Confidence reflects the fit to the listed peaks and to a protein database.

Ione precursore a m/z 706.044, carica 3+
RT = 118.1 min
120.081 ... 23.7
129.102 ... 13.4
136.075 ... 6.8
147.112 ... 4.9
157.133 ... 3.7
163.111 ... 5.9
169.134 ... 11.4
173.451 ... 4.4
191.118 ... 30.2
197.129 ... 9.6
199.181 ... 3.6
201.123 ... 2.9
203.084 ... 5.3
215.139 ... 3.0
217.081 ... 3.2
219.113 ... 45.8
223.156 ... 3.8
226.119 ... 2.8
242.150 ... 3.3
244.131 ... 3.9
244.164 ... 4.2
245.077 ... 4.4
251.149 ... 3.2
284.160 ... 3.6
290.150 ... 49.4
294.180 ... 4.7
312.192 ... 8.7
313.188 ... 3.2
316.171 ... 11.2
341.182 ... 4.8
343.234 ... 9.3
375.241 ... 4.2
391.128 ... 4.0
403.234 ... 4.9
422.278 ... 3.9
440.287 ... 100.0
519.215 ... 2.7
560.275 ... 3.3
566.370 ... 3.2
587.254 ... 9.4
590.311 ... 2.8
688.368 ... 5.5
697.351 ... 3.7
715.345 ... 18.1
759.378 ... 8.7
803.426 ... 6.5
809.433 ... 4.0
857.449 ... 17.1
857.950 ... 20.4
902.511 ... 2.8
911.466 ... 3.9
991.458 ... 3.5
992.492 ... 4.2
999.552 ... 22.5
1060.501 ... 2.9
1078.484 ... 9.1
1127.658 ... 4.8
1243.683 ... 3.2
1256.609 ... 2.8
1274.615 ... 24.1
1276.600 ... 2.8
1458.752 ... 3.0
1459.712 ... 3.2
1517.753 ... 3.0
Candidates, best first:
#1 AFALPVSGMDKPVFTDPPVK	99%
Mods: none | Intensity explained: 67% | Backbone bonds with an ion: 8 of 19 | Protein's organism: Homo sapiens
Fragment ions: 120.081 immonium F | 129.102 y_1-H2O | 147.112 y_1 | 169.134 internal PV-CO | 191.118 a_2 | 197.129 internal PV | 217.081 internal TD | 219.113 b_2 | 244.131 internal DK | 284.160 internal PVS | 290.150 b_3 | 294.180 internal PPV | 341.182 internal DKP | 343.234 y_3 | 375.241 a_4 | 391.128 internal SGMD | 403.234 b_4 | 422.278 y_4-H2O | 440.287 y_4 | 560.275 internal PVFTD | 587.254 internal PVSGMD | 803.426 y_7 | 857.449 y_16++ | 857.950 y_16++ isotope | 999.552 y_9

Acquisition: Sampled organism(s): Homo sapiens. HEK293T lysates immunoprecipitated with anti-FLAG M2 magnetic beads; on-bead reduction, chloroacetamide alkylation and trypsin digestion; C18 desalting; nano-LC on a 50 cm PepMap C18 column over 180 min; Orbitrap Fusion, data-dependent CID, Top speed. Recorded for this sample: strain: HEK293T; material: cells; genotype: 3x-FLAG-viperin overexpression; treatment: anti-FLAG pull-down; extract: anti-FLAG immunoprecipitation. The protease here was trypsin. These are HCD spectra acquired on Orbitrap Fusion.